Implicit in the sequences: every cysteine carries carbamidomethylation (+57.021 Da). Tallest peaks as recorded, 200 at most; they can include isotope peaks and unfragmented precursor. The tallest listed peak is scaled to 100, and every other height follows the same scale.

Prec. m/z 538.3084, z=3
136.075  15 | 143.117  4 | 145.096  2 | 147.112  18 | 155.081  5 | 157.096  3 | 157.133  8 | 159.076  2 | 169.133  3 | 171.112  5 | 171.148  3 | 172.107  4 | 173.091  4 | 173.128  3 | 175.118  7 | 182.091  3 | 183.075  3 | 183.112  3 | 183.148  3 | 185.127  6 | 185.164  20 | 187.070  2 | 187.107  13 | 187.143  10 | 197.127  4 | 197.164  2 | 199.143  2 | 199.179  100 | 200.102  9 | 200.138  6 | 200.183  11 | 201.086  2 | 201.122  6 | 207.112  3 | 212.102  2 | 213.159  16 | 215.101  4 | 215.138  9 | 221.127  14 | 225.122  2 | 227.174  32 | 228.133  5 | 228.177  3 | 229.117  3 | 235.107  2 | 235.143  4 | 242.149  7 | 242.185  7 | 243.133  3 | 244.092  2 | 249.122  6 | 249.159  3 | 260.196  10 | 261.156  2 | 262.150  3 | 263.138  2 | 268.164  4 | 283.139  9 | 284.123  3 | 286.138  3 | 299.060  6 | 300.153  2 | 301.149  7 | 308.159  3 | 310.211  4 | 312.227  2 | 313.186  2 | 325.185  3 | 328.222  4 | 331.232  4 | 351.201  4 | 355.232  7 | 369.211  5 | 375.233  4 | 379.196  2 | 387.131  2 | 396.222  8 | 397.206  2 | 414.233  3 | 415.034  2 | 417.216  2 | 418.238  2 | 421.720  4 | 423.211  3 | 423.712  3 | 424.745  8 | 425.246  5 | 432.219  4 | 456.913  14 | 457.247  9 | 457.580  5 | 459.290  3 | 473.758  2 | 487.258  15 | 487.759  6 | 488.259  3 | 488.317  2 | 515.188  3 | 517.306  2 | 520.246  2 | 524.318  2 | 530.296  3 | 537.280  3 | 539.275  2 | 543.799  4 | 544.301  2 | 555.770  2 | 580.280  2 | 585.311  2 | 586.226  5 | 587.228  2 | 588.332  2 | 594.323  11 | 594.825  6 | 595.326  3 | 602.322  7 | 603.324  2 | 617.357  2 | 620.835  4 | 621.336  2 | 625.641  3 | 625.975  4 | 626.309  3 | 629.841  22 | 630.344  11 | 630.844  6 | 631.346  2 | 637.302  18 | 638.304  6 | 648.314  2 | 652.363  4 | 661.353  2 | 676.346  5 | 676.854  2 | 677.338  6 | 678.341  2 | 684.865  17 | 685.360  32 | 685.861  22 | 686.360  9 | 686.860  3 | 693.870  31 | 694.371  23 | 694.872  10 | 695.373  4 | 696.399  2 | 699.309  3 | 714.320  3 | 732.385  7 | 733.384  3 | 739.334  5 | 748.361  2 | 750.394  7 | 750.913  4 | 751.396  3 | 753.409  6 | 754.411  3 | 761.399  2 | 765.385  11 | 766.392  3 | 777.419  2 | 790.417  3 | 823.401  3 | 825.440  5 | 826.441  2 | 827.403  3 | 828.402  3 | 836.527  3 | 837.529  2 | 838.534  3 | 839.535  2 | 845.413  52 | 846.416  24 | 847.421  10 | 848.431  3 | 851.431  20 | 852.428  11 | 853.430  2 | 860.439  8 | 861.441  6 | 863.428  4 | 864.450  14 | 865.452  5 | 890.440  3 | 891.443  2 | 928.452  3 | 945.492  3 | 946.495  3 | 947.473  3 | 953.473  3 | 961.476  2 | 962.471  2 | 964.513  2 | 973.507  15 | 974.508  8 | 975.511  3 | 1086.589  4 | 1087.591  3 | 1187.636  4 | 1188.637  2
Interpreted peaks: 145.096 [internal AT-CO], 147.112 [y(1)], 155.081 [internal AT-H2O], 157.133 [internal AL-CO], 172.107 [internal QA-CO], 173.091 [internal AT], 185.127 [internal AL], 187.143 [internal TI-CO], 197.127 [internal TI-H2O], 199.179 [a(2)], 200.102 [internal QA], 200.183 [a(2) isotope], 215.138 [internal TI], 227.174 [b(2)], 228.177 [b(2) isotope], 242.149 [internal IQ], 242.185 [y(2)-H2O], 260.196 [y(2)], 283.139 [internal QAT-H2O], 301.149 [internal QAT], 313.186 [internal IQA], 331.232 [y(3)], 355.232 [b(3)], 387.131 [internal PCE], 414.233 [internal IQAT], 423.211 [y(7)++], 423.712 [y(7)++ isotope], 459.290 [y(4)], 487.258 [y(8)++], 487.759 [y(8)++ isotope], 488.259 [y(8)++ 2nd isotope], 515.188 [internal PCEQ], 543.799 [y(9)++], 544.301 [y(9)++ isotope], 586.226 [internal PCEQA], 587.228 [internal PCEQA isotope], 588.332 [y(5)], 594.323 [y(10)++], 594.825 [y(10)++ isotope], 595.326 [y(10)++ 2nd isotope], 620.835 [y(11)-H2O++], 621.336 [y(11)-H2O++ isotope], 629.841 [y(11)++], 630.344 [y(11)++ isotope], 630.844 [y(11)++ 2nd isotope], 631.346 [y(11)++ 3rd isotope], 684.865 [y(12)-H2O++], 685.360 [y(12)-NH3++], 685.861 [y(12)-NH3++ isotope], 686.360 [y(12)-NH3++ 2nd isotope], 686.860 [y(12)-NH3++ 3rd isotope], 693.870 [y(12)++], 694.371 [y(12)++ isotope], 694.872 [y(12)++ 2nd isotope], 695.373 [y(12)++ 3rd isotope], 699.309 [internal PCEQAL], 748.361 [y(6)], 827.403 [y(7)-H2O], 828.402 [y(7)-H2O isotope], 845.413 [y(7)], 846.416 [y(7) isotope], 847.421 [y(7) 2nd isotope], 848.431 [y(7) 3rd isotope], 973.507 [y(8)], 974.508 [y(8) isotope], 975.511 [y(8) 2nd isotope], 1086.589 [y(9)], 1087.591 [y(9) isotope], 1187.636 [y(10)], 1188.637 [y(10) isotope]
What it could be:
1. LIQATIKPCEQALK [very high]
Modified residues: only the fixed ones | Theoretical neutral mass: 1611.9018 Da | Precursor error: +1.0 ppm | Explained intensity: 55% | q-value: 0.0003 | Observed mass: 1611.903 Da | Residues the ladder does not order: none

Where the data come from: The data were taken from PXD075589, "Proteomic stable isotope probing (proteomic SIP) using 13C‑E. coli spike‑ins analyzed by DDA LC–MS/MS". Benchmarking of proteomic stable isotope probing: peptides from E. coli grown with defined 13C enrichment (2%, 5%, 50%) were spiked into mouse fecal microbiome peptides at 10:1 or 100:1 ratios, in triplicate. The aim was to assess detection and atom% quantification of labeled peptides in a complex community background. The digestion used trypsin. Acquired on Orbitrap Fusion with HCD.